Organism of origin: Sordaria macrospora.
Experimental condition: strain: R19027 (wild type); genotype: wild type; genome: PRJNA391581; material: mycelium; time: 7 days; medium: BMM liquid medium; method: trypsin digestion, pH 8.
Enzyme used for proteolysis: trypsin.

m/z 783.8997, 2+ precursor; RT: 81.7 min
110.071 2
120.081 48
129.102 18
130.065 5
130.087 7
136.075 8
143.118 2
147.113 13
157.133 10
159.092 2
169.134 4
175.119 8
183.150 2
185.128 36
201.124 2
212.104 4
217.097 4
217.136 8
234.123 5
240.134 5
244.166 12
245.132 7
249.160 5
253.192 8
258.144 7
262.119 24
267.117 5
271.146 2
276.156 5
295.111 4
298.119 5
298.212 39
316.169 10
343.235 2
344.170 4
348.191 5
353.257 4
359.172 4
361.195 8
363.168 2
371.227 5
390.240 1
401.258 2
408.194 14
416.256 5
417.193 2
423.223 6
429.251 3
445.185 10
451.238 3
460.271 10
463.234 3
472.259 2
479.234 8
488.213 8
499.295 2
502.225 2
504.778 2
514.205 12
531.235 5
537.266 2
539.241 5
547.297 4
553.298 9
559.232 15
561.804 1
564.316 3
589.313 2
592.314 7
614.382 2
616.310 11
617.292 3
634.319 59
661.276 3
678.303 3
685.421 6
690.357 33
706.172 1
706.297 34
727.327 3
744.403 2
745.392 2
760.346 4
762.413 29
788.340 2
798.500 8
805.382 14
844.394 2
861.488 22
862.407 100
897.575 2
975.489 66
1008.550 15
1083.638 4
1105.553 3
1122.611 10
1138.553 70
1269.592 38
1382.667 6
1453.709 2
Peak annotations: [(175.12, "y1+"), (361.20, "y2+"), (460.27, "y3+"), (589.31, "y4+"), (690.36, "y5+"), (805.38, "y6+"), (862.41, "y7+"), (975.49, "y8+"), (1138.55, "y9+"), (1269.59, "y10+"), (1382.67, "y11+"), (1453.71, "y12+"), (185.13, "b2+"), (298.21, "b3+"), (429.25, "b4+"), (592.31, "b5+"), (762.41, "b7+"), (344.17, "y2-NH3+"), (844.39, "y7-H2O+"), (479.23, "y8-H2O++"), (744.40, "b7-H2O+"), (157.13, "a2+"), (401.26, "a4+"), (217.14, "int LM-CO"), (245.13, "int LM"), (267.12, "int MY-CO"), (295.11, "int MY"), (316.17, "int ALM"), (408.19, "int LMY"), (136.08, "imm Y"), (159.09, "imm W")]
Call: LALMYLGDTEVWR, 99%
Formula: C72H111N17O20S; Intensity explained: 52%; Protein: Peptide N-acetyl-beta-D-glucosaminyl asparaginase amidase A N-terminal domain-containing protein (SMACR_08359, A0A8S8ZKQ0); Protein positions: 241-253; Observed mass: 1565.785 Da